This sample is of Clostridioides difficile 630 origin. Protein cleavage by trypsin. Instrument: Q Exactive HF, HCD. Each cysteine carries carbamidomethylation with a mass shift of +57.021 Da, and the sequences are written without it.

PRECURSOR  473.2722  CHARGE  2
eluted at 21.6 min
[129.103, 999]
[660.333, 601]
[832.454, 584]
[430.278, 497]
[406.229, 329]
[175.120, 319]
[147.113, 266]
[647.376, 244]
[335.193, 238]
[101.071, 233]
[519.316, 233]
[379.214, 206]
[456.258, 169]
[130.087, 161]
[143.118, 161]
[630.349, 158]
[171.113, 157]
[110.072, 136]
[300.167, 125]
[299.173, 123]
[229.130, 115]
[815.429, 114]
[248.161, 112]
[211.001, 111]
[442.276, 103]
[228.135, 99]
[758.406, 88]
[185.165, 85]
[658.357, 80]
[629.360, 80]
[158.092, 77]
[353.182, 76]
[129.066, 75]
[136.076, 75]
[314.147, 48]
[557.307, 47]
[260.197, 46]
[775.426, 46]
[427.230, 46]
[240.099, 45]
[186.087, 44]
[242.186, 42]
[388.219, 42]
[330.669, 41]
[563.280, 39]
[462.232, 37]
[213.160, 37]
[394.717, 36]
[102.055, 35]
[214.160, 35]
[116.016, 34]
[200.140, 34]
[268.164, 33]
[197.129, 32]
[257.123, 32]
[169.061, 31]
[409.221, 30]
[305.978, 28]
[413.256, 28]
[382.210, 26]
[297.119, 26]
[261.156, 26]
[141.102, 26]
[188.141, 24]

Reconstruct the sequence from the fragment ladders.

The precursor ion (m/z 473.2722, charge 2+) has a neutral mass of 944.530 Da.

y ladder, read from the C-terminal end, beginning with water plus a proton (19.018):
y1 147.113: +128.095 = K
y2 248.161: +101.048 = T
y3 335.193: +87.032 = S
y4 406.229: +71.036 = A
y5 519.316: +113.087 = L/I
y6 647.376: +128.060 = Q
y7 775.426: +128.050 = Q
y8 832.454: +57.028 = G
What is left from the last y ion to MH+: 113.08 = L/I

The b series goes from the N-terminus, and its starting value is a proton (1.007):
b2 171.113: +170.106 = a gap that could be A + V, or G + L/I
b3 299.173: +128.060 = Q
b4 427.230: +128.057 = Q

The matching sequence is LGQQIASTK, which has a calculated mass of 944.529 Da. The masses do not tell L from I, so that choice is not read from the ladders.

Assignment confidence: 0.99
Interpreted peaks:
mz,ion
101.071,imm. Q
129.103,y1-18
130.087,y1-17
143.118,a2
147.113,y1
158.092,GQ-28 internal
171.113,b2
186.087,GQ internal
229.130,QQ-28 internal
248.161,y2
257.123,QQ internal
299.173,b3
314.147,GQQ internal
335.193,y3
379.214,y7-18(2+)
388.219,y7(2+)
406.229,y4
409.221,b4-18
427.230,b4
519.316,y5
629.360,y6-18
630.349,y6-17
647.376,y6
758.406,y7-17
775.426,y7
815.429,y8-17
832.454,y8